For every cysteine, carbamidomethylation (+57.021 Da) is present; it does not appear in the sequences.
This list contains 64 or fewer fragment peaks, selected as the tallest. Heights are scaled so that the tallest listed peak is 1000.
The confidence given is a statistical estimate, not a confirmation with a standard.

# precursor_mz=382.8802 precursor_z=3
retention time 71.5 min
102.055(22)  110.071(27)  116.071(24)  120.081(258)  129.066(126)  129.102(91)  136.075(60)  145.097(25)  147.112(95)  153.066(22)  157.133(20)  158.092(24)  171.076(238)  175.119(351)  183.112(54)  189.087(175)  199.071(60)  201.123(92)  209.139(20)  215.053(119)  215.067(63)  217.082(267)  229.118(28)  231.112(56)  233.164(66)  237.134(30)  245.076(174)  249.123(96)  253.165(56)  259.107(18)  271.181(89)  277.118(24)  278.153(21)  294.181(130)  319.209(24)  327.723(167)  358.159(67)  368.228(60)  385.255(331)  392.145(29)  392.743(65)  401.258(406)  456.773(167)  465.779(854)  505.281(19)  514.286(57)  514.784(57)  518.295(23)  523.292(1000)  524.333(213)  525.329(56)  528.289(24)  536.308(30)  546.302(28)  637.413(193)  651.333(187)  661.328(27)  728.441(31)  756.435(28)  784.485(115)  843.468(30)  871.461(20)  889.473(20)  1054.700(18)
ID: TDEFIRPIR 90%; or TDEFIRPLR 5%
Mass alone cannot separate the I and L versions.
Formula: C51H83N15O15 | Precursor mass error: -0.5 ppm | Bond coverage: 7 of 8 | Neutral mass: 1145.619 Da | Order not fixed by the main ion series: P7-I8
Peaks accounted for (first sequence):
102.055(22)(imm(E))  110.071(27)(?)  116.071(24)(?)  120.081(258)(imm(F))  129.066(126)(?)  129.102(91)(?)  136.075(60)(?)  145.097(25)(?)  147.112(95)(?)  153.066(22)(?)  157.133(20)(?)  158.092(24)(y1-NH3)  171.076(238)(?)  175.119(351)(y1)  183.112(54)(?)  189.087(175)(a2)  199.071(60)(b2-H2O)  201.123(92)(?)  209.139(20)(?)  215.053(119)(?)  215.067(63)(?)  217.082(267)(b2)  229.118(28)(?)  231.112(56)(?)  233.164(66)(?)  237.134(30)(?)  245.076(174)(int(DE))  249.123(96)(int(EF-CO))  253.165(56)(?)  259.107(18)(int(EF-H2O))  271.181(89)(y4++)  277.118(24)(int(EF))  278.153(21)(?)  294.181(130)(?)  319.209(24)(y5-NH3++)  327.723(167)(y5++)  358.159(67)(?)  368.228(60)(y3-NH3)  385.255(331)(y3)  392.145(29)(int(DEF))  392.743(65)(y6-NH3++)  401.258(406)(y6++)  456.773(167)(y7-H2O++)  465.779(854)(y7++)  505.281(19)(?)  514.286(57)(y8-H2O++)  514.784(57)(y8-H2O++ iso1)  518.295(23)(?)  523.292(1000)(y8++)  524.333(213)(y4-NH3)  525.329(56)(?)  528.289(24)(?)  536.308(30)(?)  546.302(28)(int(EFIR))  637.413(193)(y5-NH3)  651.333(187)(?)  661.328(27)(?)  728.441(31)(?)  756.435(28)(?)  784.485(115)(y6-NH3)  843.468(30)(?)  871.461(20)(?)  889.473(20)(?)  1054.700(18)(?)

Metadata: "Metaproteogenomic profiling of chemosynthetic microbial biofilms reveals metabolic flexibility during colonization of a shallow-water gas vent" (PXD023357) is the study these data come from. Conditions of this sample: organism: microbial mat metagenome (Epsilon- and Gammaproteobacteria); material: filamentous microbial biofilm; setting: shallow-water marine gas vent, about 3 m depth; extract: total protein, Laemmli buffer and urea, in-gel trypsin digest; method: label-free nanoLC-MS/MS, C18, Q Exactive HF, data-dependent acquisition. The protease here was trypsin.